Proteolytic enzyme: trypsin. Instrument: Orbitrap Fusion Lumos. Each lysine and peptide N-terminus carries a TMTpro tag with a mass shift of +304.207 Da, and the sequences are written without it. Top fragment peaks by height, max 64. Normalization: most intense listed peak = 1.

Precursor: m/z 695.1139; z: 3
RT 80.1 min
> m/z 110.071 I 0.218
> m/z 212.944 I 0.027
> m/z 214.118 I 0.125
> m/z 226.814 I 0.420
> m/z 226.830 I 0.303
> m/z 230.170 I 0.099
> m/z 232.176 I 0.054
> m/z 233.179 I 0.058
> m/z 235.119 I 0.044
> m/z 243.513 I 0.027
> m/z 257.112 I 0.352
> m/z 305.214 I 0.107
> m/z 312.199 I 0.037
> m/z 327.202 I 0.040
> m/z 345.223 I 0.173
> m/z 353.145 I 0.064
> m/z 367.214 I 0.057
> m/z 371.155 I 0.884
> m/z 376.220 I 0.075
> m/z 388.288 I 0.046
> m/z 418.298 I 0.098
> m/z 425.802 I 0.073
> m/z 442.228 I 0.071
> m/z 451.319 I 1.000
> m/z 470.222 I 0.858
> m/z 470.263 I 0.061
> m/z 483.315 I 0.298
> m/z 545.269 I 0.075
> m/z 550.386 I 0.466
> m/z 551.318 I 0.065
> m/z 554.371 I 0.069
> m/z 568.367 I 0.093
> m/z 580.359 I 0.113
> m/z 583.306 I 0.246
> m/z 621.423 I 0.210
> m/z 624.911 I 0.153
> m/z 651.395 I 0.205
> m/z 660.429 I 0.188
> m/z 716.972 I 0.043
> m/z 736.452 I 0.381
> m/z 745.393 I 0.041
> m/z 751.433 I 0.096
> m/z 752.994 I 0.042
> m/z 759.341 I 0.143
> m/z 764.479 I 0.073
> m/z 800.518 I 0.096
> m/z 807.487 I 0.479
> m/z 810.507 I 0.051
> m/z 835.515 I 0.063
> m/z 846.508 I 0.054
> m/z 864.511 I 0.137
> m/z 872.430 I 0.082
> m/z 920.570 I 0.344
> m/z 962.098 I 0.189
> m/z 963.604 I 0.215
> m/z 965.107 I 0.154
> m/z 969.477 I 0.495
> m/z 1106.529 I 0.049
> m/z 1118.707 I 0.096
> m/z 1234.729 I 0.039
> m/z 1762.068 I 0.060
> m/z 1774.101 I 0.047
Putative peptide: LKDGLLAIAEK, confident
PTMs: only the fixed ones
Calculated mass: 2082.3234 Da
Mass error: -1.7 ppm
Explained intensity: 24%
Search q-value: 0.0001
Observed mass: 2082.320 Da
Residues the ladder does not order: G4-L5
What each peak is: 305.21 -> cleaved tag, 418.30 -> b1, 425.80 -> b2++, 451.32 -> y1, 483.32 -> b3++, 568.37 -> b5++, 580.36 -> y2, 624.91 -> b6++, 651.40 -> y3, 660.43 -> b7++, 716.97 -> b8++, 764.48 -> y4, 835.52 -> y5, 1118.71 -> y8